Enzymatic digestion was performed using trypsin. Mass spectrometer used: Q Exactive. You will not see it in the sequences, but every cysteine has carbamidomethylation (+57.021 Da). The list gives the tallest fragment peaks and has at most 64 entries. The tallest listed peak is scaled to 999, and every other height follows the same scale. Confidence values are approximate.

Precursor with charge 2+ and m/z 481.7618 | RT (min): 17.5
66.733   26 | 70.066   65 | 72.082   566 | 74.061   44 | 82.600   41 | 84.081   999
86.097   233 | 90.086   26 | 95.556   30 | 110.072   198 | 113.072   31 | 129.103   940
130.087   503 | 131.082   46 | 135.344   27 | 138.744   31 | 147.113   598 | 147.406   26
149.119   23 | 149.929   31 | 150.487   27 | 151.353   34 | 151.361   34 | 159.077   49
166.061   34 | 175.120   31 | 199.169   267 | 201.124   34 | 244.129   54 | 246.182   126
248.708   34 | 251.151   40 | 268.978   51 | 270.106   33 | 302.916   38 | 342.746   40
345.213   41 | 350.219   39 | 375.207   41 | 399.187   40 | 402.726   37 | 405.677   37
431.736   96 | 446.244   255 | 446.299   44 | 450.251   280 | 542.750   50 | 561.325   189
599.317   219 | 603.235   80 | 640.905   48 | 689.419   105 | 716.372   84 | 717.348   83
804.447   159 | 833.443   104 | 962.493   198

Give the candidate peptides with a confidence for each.
1. ASDKDLSVK | high, 99%

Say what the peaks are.
147.113: y1; 246.182: y2; 446.299: y4; 561.325: y5; 689.419: y6; 345.213: y6(2+); 804.447: y7; 402.726: y7(2+); 446.244: y8(2+); 159.077: b2; 717.348: b7; 129.103: y1-18; 130.087: y1-17; 131.082: a2; 72.082: V immonium; 84.081: K-17 immonium; 86.097: L/I immonium